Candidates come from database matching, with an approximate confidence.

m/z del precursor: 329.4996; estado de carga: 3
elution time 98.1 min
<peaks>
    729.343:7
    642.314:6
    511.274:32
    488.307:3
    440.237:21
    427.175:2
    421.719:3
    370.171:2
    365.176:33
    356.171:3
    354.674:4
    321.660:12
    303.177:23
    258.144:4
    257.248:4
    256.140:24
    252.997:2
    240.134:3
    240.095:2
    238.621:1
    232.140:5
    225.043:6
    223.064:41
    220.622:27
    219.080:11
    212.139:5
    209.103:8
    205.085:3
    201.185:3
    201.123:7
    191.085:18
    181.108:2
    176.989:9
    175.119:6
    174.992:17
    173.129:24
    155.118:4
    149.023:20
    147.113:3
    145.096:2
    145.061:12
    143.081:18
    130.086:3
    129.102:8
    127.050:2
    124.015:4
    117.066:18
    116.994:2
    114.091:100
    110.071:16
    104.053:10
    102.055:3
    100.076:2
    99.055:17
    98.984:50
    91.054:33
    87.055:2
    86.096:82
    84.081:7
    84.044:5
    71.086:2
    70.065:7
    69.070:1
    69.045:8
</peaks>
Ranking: {"GSLSMAHAGR": "uncertain, 60%", "GSISMAHAGR": "uncertain, 40%"}
Peak assignments (top candidate):
<peaks>
    729.343:7 <y7>
    642.314:6 <y6>
    511.274:32 <y5>
    488.307:3 <?>
    440.237:21 <y4>
    427.175:2 <SMAH internal>
    421.719:3 <y8^2+>
    370.171:2 <?>
    365.176:33 <y7^2+>
    356.171:3 <y7-H2O^2+>
    354.674:4 <?>
    321.660:12 <y6^2+>
    303.177:23 <y3>
    258.144:4 <b3>
    257.248:4 <?>
    256.140:24 <y5^2+>
    252.997:2 <?>
    240.134:3 <b3-H2O>
    240.095:2 <?>
    238.621:1 <?>
    232.140:5 <y2>
    225.043:6 <?>
    223.064:41 <?>
    220.622:27 <y4^2+>
    219.080:11 <SM internal>
    212.139:5 <?>
    209.103:8 <AH internal>
    205.085:3 <?>
    201.185:3 <?>
    201.123:7 <SL internal>
    191.085:18 <SM-CO internal>
    181.108:2 <AH-CO internal>
    176.989:9 <?>
    175.119:6 <y1>
    174.992:17 <?>
    173.129:24 <SL-CO internal>
    155.118:4 <?>
    149.023:20 <?>
    147.113:3 <?>
    145.096:2 <?>
    145.061:12 <b2>
    143.081:18 <?>
    130.086:3 <?>
    129.102:8 <?>
    127.050:2 <b2-H2O>
    124.015:4 <?>
    117.066:18 <a2>
    116.994:2 <?>
    114.091:100 <?>
    110.071:16 <imm(H)>
    104.053:10 <imm(M)>
    102.055:3 <?>
    100.076:2 <?>
    99.055:17 <?>
    98.984:50 <?>
    91.054:33 <?>
    87.055:2 <?>
    86.096:82 <imm(L/I)>
    84.081:7 <?>
    84.044:5 <?>
    71.086:2 <?>
    70.065:7 <?>
    69.070:1 <?>
    69.045:8 <?>
</peaks>

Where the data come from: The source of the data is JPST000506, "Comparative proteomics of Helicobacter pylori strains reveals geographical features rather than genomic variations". The protein sample was treated with trypsin for digestion.